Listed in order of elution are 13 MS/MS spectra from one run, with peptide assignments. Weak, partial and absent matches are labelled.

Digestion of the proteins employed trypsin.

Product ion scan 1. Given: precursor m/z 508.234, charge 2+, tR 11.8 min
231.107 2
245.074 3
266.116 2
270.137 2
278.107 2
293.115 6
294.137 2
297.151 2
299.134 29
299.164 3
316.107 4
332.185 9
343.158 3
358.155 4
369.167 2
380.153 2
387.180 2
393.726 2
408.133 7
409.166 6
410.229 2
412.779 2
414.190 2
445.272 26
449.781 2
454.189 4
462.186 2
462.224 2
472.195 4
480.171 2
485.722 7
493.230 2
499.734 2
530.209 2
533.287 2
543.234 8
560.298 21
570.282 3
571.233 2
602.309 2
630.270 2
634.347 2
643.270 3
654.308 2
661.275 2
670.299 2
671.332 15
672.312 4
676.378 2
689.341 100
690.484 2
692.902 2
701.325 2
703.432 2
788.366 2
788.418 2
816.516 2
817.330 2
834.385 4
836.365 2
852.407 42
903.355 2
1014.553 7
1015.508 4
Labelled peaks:
m/z 293.12: int. YE
m/z 299.13: a2
m/z 445.27: y4
m/z 499.73: p-NH3^2
m/z 560.30: y5
m/z 671.33: y6-H2O
m/z 672.31: y6-NH3
m/z 689.34: y6
m/z 834.39: y7-H2O
m/z 852.41: y7
Peptide: YYEDGIQK - medium, 70%; or anything else - very low, 30%

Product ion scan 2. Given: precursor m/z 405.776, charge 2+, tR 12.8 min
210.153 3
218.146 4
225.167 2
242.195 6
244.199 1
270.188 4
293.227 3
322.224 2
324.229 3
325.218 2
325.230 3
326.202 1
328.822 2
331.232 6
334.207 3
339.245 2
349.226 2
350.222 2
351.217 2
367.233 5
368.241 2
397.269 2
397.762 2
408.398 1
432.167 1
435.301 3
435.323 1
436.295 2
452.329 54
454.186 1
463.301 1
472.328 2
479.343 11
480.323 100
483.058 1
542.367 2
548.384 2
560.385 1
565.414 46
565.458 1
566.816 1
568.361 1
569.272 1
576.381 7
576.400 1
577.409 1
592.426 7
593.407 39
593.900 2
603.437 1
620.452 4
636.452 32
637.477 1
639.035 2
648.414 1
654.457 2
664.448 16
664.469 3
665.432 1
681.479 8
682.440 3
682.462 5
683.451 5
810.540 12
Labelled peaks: no assignments
Peptide: not identified

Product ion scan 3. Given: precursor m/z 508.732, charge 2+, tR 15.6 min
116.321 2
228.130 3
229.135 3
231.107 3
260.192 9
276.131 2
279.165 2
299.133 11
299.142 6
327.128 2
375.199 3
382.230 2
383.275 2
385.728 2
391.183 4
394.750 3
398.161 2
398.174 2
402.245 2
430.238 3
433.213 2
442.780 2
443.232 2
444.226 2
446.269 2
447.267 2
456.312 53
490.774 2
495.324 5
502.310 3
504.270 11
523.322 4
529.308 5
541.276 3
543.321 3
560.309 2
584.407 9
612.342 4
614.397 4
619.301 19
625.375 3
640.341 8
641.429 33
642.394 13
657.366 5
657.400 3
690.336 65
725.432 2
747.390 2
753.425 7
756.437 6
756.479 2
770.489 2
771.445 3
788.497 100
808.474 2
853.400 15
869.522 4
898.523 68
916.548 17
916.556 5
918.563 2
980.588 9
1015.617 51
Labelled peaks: no assignments
Peptide: unidentified

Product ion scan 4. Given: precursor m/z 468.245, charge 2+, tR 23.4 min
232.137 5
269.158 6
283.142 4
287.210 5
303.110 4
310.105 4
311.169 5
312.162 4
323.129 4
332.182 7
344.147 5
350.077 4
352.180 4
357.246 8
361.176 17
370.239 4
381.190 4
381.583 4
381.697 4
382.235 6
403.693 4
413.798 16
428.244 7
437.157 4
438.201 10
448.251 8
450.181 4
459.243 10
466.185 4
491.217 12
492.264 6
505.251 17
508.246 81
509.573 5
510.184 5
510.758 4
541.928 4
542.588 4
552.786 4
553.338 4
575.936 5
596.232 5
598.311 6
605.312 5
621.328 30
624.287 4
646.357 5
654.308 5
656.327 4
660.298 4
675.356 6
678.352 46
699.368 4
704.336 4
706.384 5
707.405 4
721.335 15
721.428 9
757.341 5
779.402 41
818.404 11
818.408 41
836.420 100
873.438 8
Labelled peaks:
m/z 311.17: y5^2
m/z 344.15: y3-NH3
m/z 361.18: y3
m/z 428.24: b5
m/z 459.24: p-H2O^2
m/z 491.22: y4-NH3
m/z 508.25: y4
m/z 621.33: y5
m/z 678.35: y6
m/z 779.40: y7
m/z 818.41: y8-H2O
m/z 836.42: y8
Peptide: VGTGIFGER - fairly high, 95%
Chemical formula: C41H66N12O13 | Calculated mass: 934.4872 Da | Bonds covered: 6 of 8 | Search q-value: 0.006 | Stretches of unproven order: G7-R9

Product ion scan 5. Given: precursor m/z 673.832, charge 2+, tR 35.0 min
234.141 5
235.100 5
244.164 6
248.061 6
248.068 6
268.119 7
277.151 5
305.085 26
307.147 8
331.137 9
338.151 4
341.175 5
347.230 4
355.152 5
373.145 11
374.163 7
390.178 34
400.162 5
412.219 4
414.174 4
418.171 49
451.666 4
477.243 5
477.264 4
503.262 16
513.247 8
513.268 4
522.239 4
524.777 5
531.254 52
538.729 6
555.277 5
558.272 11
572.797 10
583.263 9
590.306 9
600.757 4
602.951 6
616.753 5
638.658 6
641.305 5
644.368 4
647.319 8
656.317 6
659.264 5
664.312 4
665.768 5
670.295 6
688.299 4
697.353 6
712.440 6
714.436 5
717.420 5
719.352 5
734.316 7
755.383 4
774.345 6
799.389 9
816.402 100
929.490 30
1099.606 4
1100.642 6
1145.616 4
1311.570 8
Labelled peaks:
m/z 390.18: a4
m/z 400.16: b4-H2O
m/z 418.17: b4
m/z 503.26: a5
m/z 513.25: b5-H2O
m/z 531.25: b5
m/z 590.31: y5
m/z 670.30: int. PESDQI
m/z 719.35: y6
m/z 816.40: y7
m/z 929.49: y8
Peptide: M(+15.99)AAQIPESDQIK - medium, 75%; or anything else - very low, 25%

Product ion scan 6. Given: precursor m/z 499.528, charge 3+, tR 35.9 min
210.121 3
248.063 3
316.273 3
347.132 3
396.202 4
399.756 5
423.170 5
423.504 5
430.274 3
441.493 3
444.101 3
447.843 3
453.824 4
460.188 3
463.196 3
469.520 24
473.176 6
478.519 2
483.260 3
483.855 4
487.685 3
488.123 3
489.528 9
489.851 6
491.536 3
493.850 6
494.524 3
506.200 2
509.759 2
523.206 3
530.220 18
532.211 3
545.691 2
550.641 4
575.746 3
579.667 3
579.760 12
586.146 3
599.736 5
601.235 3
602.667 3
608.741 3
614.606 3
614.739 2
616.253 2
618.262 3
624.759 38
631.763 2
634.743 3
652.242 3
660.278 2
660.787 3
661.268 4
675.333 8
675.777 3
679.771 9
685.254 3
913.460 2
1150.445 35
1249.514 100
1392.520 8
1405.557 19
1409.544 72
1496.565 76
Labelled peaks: no assignments
Peptide: unidentified

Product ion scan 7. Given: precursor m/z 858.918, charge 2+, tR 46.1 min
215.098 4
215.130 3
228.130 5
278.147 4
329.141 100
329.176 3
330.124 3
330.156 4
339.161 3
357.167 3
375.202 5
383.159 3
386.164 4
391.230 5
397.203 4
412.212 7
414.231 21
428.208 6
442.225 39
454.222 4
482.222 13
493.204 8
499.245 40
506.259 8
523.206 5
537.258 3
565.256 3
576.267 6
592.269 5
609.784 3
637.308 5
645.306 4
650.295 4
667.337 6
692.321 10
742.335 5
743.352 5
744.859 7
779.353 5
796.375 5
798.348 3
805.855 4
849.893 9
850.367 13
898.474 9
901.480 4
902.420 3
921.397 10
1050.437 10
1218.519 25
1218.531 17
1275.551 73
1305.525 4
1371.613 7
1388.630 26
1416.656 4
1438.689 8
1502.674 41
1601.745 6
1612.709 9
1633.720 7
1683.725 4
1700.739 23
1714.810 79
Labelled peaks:
m/z 339.16: b4-H2O
m/z 357.17: b4
m/z 428.21: b5
m/z 493.20: y4
m/z 592.27: y5
m/z 645.31: y11^2
m/z 744.86: y14^2
m/z 798.35: b8-H2O
m/z 849.89: p-H2O^2
m/z 901.48: y8
Peptide: EVAGAIDC(+57.02)PLVVEGC(+57.02)K - very low, 30%; or anything else - medium, 70%

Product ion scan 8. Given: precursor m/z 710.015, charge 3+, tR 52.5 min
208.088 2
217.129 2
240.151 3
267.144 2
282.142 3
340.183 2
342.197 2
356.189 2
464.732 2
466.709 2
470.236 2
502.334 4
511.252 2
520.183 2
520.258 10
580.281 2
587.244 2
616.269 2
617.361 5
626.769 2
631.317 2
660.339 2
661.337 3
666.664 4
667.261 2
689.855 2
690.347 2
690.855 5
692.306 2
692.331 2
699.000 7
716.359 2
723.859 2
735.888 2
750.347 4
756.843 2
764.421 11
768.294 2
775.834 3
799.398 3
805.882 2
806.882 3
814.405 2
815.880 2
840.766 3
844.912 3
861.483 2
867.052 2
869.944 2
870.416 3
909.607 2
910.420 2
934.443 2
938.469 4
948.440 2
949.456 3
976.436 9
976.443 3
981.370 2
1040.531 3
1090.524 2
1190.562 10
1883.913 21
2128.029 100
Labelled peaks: no assignments
Peptide: none found

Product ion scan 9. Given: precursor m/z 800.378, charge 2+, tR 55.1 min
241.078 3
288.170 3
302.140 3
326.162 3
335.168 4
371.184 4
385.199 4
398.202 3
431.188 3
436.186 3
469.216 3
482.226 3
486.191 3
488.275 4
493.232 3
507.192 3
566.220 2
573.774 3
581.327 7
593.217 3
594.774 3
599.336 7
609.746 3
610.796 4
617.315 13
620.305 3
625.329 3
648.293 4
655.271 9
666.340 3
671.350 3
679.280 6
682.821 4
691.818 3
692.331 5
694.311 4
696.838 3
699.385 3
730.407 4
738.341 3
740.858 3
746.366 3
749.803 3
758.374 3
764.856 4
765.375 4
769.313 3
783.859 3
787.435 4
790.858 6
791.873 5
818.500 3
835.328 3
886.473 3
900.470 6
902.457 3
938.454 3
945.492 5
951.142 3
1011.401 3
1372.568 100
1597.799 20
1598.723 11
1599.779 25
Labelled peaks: no assignments
Peptide: unassigned

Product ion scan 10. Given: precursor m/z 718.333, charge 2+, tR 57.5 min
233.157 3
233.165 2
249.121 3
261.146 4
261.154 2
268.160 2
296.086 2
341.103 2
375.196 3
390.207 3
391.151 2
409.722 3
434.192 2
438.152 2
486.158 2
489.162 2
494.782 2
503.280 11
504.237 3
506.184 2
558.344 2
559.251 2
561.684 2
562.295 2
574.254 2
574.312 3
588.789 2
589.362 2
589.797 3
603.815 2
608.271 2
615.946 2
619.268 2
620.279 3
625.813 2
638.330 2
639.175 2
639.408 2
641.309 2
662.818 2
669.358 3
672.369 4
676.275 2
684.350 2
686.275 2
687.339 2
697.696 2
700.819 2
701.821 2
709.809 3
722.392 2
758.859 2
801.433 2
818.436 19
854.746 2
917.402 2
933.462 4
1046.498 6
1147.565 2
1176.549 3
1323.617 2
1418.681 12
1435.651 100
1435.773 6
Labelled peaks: no assignments
Peptide: no reliable match

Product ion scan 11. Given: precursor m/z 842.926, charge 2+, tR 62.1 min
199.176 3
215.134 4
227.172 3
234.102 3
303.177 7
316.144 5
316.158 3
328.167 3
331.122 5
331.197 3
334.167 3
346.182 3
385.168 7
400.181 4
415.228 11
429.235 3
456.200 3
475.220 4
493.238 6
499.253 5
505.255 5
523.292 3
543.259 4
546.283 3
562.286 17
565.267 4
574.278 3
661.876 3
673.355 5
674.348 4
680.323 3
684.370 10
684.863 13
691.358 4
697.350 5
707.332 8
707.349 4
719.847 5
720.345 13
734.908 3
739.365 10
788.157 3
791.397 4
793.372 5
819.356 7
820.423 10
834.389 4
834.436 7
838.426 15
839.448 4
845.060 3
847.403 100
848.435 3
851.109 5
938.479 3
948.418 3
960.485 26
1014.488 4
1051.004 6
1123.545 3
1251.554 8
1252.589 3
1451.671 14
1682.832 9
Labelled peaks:
m/z 303.18: y2
m/z 316.16: b3-H2O
m/z 415.23: b4-H2O
m/z 562.29: b5
m/z 565.27: y4
m/z 707.33: b6-H2O
m/z 719.85: y12^2
m/z 793.37: y13^2
m/z 820.42: b7-H2O
m/z 834.39: p-NH3^2
m/z 838.43: b7
m/z 847.40: y7
m/z 960.49: y8
m/z 1123.55: y9
m/z 1252.59: y10
Peptide: VFSVEYLPGQFDQR - fairly high, 90%
Chemical formula: C78H113N19O23 | Calculated mass: 1683.8257 Da | Bonds covered: 8 of 13 | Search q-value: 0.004 | Stretches of unproven order: S3-V4, P8-Q10, F11-D12, Q13-R14

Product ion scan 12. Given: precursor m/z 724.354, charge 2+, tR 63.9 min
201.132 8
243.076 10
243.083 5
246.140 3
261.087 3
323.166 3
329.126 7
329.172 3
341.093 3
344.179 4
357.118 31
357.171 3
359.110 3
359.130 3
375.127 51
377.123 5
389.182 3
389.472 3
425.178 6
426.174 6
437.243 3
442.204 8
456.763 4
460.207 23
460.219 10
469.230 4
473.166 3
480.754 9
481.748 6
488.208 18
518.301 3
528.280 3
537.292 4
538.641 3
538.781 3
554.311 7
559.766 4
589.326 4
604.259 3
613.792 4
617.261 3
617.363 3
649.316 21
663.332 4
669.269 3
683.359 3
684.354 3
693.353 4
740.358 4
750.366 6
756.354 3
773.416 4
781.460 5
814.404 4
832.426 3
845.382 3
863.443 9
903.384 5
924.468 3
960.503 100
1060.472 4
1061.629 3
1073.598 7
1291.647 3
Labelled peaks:
m/z 243.08: b2-H2O
m/z 261.09: b2
m/z 344.18: int. TIE
m/z 357.12: b3-H2O
m/z 375.13: b3
m/z 389.18: y3-H2O
m/z 460.22: a4
m/z 480.75: y8^2
m/z 488.21: b4
m/z 528.28: y9-H2O^2
m/z 537.29: y9^2
m/z 554.31: int. PLTIE
m/z 649.32: y5
m/z 683.36: int. PLTIEE
m/z 750.37: y6
m/z 863.44: y7
m/z 960.50: y8
m/z 1073.60: y9
Peptide: EMNIPLTIEEMK - fairly high, 95%
Chemical formula: C62H106N14O21S2 | Calculated mass: 1446.7098 Da | Bonds covered: 6 of 11 | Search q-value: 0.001 | Stretches of unproven order: E1-M2, I8-K12

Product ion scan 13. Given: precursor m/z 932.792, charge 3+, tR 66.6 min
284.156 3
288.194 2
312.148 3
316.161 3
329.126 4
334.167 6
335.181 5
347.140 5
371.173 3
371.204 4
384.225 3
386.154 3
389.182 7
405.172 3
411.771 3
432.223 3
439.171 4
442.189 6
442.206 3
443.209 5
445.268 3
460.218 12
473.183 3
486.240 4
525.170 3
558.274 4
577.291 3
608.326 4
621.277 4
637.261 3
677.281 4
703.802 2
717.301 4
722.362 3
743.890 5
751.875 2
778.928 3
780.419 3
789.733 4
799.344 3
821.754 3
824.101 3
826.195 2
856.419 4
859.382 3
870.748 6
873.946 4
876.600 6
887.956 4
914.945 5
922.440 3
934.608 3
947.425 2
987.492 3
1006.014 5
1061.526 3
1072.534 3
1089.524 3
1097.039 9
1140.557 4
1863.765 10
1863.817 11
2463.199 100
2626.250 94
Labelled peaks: no assignments
Peptide: not identified